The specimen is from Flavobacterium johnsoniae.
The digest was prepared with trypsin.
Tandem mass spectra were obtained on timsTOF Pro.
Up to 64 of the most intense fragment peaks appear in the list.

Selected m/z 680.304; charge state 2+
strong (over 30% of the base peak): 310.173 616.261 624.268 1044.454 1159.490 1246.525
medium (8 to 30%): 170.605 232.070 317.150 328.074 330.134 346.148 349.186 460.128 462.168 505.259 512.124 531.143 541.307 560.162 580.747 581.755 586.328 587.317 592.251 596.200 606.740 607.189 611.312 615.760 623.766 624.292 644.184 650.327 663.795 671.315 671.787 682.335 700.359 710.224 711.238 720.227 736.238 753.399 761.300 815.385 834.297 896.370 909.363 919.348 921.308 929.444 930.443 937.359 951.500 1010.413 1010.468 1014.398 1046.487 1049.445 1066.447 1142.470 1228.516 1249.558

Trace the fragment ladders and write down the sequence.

The 2+ precursor ion, m/z 680.304, has neutral mass 1358.593 Da.

From the C-terminus, the y series, with water plus one proton (19.018) as its origin:
y2 310.173: +291.155 = possibly K + Y (order not shown)
y4 586.328: +276.155 = possibly L/I + Y (order not shown)
y5 700.359: +114.031 = N
y6 815.385: +115.026 = D
y7 929.444: +114.059 = N
y8 1044.454: +115.010 = D
y9 1159.490: +115.036 = tentatively D
y10 1246.525: +87.035 = S
Last y ion to MH+: 113.08 = L/I

Result: LS{115.036}DNDN{276.155}{291.155}, incomplete where a mass is shown. Leu and Ile weigh the same, so both are written L.

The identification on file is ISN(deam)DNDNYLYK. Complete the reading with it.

- N(deam): calculated 115.027, observed 115.036
- YL: calculated 276.147, observed 276.155
- YK: calculated 291.158, observed 291.155
The peptide's calculated mass is 1358.599 Da.

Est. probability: 0.98
Peak assignments: 310.173 y2 | 586.328 y4 | 700.359 y5 | 815.385 y6 | 929.444 y7 | 1044.454 y8 | 1159.490 y9 | 1246.525 y10 | 623.766 y10 2+ | 937.359 b8 | 1142.470 y9-NH3 | 1228.516 y10-H2O | 919.348 b8-H2O | 909.363 a8 | 671.315 precursor-H2O 2+ | 671.787 precursor-NH3 2+ | 460.128 int. N(deam)DND | 930.443 y7 isotope